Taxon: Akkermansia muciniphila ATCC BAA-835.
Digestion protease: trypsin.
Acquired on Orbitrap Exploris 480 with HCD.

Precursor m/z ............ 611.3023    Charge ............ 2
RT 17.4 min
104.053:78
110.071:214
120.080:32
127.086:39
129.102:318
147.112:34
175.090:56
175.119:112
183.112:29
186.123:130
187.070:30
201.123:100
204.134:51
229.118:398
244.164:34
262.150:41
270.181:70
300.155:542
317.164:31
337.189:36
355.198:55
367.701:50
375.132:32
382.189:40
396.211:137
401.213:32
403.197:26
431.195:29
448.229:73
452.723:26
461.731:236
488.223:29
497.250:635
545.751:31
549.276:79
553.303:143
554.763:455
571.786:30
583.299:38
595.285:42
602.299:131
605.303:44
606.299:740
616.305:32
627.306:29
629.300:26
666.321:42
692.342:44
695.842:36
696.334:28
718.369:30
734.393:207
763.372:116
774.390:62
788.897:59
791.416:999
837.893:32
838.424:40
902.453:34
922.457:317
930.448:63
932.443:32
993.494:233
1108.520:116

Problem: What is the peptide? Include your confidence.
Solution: LDAMGKGTWSR
Probability correct: 90%
Close rivals: none

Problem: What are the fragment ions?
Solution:
ion	m/z
y1 +R	175.119
y2 +S	262.150
y3 +W	448.229
y4 +T	549.276
y5 +G	606.299
y6 +K	734.393
y6++	367.701
y7 +G	791.416
y7++	396.211
y8 +M	922.457
y8++	461.731
y9 +A	993.494
y9++	497.250
y10 +D	1108.520
y10++	554.763
b2 +LD	229.118
b3 +A	300.155
b4 +M	431.195
y8-H2O++	452.723
a2	201.123
a4	403.197
parent-H2O++	602.299
internal-GK	186.123
internal-DA	187.070
internal-MGK	317.164
internal-DAMG	375.132
imm M	104.053
Another precursor seems to contribute: TQIRDVCNHPAFEGSR/3 at m/z 610.63, with y5 595.285, y6 666.321, y7 763.372, b8 930.448